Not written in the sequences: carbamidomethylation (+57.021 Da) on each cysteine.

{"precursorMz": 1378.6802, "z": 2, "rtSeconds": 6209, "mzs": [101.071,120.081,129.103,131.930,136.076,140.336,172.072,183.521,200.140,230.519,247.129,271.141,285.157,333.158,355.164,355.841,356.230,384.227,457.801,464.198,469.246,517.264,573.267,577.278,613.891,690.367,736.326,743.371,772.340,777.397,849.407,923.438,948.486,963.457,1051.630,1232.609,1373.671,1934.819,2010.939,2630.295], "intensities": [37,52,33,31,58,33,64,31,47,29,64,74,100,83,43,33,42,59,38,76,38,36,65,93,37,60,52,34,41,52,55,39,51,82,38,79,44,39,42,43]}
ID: GFQMILSGELDSLPEQAFYLVGNID, fairly confident, 90%
Modifications: none; Monoisotopic mass: 2755.3415 Da; Matched intensity: 53%; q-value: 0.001; Source protein: ATP synthase subunit beta, chloroplastic (atpB, P06284); Position in protein: 455-479; Precursor neutral mass: 2755.346 Da; Stretches of unproven order: G1-Q3, G8-E9, L10-L20, V21-N23, I24-D25
Interpreted peaks: {"Imm-Q": 101.071, "Imm-F": 120.081, "Imm-Y": 136.076, "y2": 247.129, "int. VGN": 271.141, "int. GNI": 285.157, "b3": 333.158, "int. PEQ": 355.164, "int. LVGN": 384.227, "b4": 464.198, "y5": 517.264, "int. PEQAF": 573.267, "b5": 577.278, "b6": 690.367, "b7": 777.397, "b9": 963.457, "b13-H2O": 1373.671}

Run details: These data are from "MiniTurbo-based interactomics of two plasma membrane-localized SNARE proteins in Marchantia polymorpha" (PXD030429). The specimen is from Marchantia polymorpha. Digested with trypsin. Data were collected with HCD fragmentation on Q Exactive.